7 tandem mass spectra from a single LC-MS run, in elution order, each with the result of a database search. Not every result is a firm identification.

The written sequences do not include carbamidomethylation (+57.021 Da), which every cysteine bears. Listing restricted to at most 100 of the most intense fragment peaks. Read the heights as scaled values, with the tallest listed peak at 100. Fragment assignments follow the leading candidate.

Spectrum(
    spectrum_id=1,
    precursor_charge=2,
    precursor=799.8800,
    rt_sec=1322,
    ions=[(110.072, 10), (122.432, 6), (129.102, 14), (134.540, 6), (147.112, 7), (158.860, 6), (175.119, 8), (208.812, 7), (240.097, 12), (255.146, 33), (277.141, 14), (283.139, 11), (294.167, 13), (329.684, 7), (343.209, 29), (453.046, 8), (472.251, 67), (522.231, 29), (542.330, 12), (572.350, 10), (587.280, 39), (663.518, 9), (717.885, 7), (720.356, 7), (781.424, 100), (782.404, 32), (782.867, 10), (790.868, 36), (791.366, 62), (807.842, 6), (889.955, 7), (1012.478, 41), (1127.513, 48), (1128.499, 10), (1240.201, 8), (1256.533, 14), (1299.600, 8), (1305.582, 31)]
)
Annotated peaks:
175.119 → y1 +R
343.209 → y3 +AP
472.251 → y4 +E
587.280 → y5 +D
1305.582 → y12
294.167 → b2 +HR
1012.478 → b9
1127.513 → b10 +D
1256.533 → b11 +E
255.146 → y2-NH3
277.141 → b2-NH3
790.868 → prec-H2O++
791.366 → prec-NH3++
110.072 → imm H
Best candidate: HRNLSSTTDDEAPR
Reliability: 90%
Mods: none
Monoisotopic mass: 1597.7445 Da
Intensity explained: 57%
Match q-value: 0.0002
Precursor neutral mass: 1597.745 Da
Order not shown by the fragments: H1-R2, N3-D9, A12-P13

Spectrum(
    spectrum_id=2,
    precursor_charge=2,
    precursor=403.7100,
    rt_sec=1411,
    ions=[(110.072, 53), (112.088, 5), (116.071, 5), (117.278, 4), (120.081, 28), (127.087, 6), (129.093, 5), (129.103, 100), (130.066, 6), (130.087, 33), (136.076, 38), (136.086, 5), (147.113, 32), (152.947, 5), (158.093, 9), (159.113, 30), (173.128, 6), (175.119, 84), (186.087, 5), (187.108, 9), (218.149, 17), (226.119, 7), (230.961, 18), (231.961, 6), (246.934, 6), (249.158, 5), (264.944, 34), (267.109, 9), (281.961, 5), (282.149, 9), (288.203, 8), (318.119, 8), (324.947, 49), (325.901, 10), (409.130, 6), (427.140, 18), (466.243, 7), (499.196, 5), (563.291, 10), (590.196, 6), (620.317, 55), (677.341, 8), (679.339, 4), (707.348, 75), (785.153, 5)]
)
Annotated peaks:
175.119 → y1 +R
466.243 → y3 +QY
563.291 → y4 +P
282.149 → y4++
620.317 → y5 +G
707.348 → y6 +S
187.108 → b2 +VS
158.093 → y1-NH3
226.119 → b3-H2O
159.113 → a2
112.088 → imm R-NH3
136.076 → imm Y
Best candidate: VSGPQYR
Reliability: 98%
Mods: none
Monoisotopic mass: 805.4083 Da
Intensity explained: 39%
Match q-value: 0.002
Precursor neutral mass: 805.405 Da
Order not shown by the fragments: Q5-Y6

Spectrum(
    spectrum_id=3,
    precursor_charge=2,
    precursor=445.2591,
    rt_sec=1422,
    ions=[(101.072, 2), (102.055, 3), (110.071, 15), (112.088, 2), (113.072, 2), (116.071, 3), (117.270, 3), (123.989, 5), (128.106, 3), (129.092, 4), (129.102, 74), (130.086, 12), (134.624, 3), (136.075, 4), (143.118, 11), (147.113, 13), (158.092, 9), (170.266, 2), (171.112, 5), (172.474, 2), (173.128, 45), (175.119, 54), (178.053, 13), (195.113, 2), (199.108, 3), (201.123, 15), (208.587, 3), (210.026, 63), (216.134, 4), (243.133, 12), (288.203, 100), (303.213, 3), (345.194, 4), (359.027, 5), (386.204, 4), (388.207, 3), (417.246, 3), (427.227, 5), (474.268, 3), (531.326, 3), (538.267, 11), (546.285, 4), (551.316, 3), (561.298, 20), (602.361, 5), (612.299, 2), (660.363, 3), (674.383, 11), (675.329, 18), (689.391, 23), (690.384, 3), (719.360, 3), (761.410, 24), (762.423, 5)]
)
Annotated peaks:
175.119 → y1 +R
288.203 → y2 +I
417.246 → y3 +E
546.285 → y4 +E
674.383 → y5 +K
761.410 → y6 +S
216.134 → b2 +KS
158.092 → y1-NH3
199.108 → b2-NH3
102.055 → imm E
112.088 → imm R-NH3
Best candidate: KSKEEIR
Reliability: 50%
Alternative assignments: KSKEELR (50%)
Precursor neutral mass: 888.504 Da

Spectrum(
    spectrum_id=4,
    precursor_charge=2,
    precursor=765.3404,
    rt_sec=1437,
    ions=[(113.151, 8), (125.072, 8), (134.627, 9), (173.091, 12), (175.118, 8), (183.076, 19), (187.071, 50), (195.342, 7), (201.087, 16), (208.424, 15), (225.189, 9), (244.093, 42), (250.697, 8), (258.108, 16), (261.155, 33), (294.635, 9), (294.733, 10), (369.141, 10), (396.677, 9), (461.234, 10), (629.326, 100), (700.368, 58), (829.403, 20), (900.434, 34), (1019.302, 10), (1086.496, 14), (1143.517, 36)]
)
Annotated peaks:
261.155 → y3 +GGK
461.234 → y5 +AE
629.326 → y7 +PA
700.368 → y8 +A
829.403 → y9 +E
900.434 → y10 +A
1086.496 → y12 +GE
1143.517 → y13 +G
201.087 → b2 +EA
258.108 → b3 +G
183.076 → b2-H2O
369.141 → b4-H2O
173.091 → a2
187.071 → internal GE
244.093 → internal GEG
Best candidate: EAGEGGEAEAPAAEGGK
Reliability: 99%
Mods: none
Monoisotopic mass: 1528.6641 Da
Intensity explained: 81%
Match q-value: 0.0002
Precursor neutral mass: 1528.666 Da
Order not shown by the fragments: E1-A2, G6-E7, P11-A12, A13-E14, G15-K17

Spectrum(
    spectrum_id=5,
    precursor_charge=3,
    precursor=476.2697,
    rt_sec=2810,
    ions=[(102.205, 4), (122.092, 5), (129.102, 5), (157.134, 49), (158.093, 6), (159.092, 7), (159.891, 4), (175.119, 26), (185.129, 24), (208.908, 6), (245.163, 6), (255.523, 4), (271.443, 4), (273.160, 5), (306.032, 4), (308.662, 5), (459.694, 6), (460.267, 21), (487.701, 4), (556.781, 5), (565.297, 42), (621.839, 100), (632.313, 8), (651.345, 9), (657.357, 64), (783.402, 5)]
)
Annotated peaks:
175.119 → y1 +R
460.267 → y3 +VW
632.313 → y5 +GD
565.297 → y10++
621.839 → y11++ +L
657.357 → y12++ +A
185.129 → b2 +LA
158.093 → y1-NH3
556.781 → y10-NH3++
157.134 → a2
159.092 → imm W
Best candidate: LALGNGLRGDVWR
Reliability: 99%
Mods: none
Monoisotopic mass: 1425.7841 Da
Intensity explained: 82%
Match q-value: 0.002
Precursor neutral mass: 1425.787 Da
Order not shown by the fragments: G4-R8, G9-D10, V11-W12

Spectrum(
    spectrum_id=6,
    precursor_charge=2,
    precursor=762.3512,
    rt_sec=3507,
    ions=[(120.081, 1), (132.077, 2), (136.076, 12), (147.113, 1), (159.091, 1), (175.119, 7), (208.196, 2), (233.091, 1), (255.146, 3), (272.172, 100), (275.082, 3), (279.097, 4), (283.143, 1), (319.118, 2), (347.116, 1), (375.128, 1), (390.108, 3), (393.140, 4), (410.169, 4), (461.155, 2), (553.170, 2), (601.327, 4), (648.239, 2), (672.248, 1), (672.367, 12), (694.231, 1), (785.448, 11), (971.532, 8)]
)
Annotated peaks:
175.119 → y1 +R
272.172 → y2 +P
601.327 → y5 +LTD
672.367 → y6 +A
785.448 → y7 +L
971.532 → y8 +W
279.097 → b2 +YD
393.140 → b3 +N
553.170 → b4 +C
255.146 → y2-NH3
375.128 → b3-H2O
275.082 → internal NC
347.116 → internal CW
390.108 → internal DNC
136.076 → imm Y
159.091 → imm W
Best candidate: YDNCWLALTDPR
Reliability: 99%
Mods: only the fixed ones
Monoisotopic mass: 1522.6875 Da
Intensity explained: 90%
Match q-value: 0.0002
Precursor neutral mass: 1522.688 Da
Order not shown by the fragments: Y1-D2, L8-D10

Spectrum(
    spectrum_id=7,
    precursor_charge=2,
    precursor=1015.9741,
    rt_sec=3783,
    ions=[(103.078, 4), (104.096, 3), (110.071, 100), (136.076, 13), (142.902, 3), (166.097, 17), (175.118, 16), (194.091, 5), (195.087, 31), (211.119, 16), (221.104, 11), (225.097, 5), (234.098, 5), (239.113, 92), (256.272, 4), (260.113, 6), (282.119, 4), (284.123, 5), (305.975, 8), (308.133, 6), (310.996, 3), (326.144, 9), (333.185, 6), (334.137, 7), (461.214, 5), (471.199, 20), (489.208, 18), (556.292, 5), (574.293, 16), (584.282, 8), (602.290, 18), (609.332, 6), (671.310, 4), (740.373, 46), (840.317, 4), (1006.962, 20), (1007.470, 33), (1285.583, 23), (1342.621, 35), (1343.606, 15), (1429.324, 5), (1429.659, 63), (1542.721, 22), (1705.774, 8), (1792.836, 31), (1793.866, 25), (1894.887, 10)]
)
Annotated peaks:
175.118 → y1 +R
333.185 → y3 +SA
609.332 → y5 +YL
740.373 → y6 +M
1285.583 → y10
1342.621 → y11 +G
1429.659 → y12 +S
1542.721 → y13 +I
1792.836 → y15 +SY
239.113 → b2 +HT
326.144 → b3 +S
489.208 → b4 +Y
602.290 → b5 +I
221.104 → b2-H2O
308.133 → b3-H2O
471.199 → b4-H2O
584.282 → b5-H2O
671.310 → b6-H2O
211.119 → a2
461.214 → a4
574.293 → a5
1006.962 → prec-H2O++
1007.470 → prec-NH3++
110.071 → imm H
136.076 → imm Y
Best candidate: HTSYISGPWFDMYLSAR
Reliability: 99%
Mods: none
Monoisotopic mass: 2029.9356 Da
Intensity explained: 78%
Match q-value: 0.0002
Precursor neutral mass: 2029.934 Da
Order not shown by the fragments: H1-T2, P8-D11, Y13-L14, S15-A16

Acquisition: Material from Homo sapiens was analysed. The digestion used trypsin. Instrument = Q Exactive HF.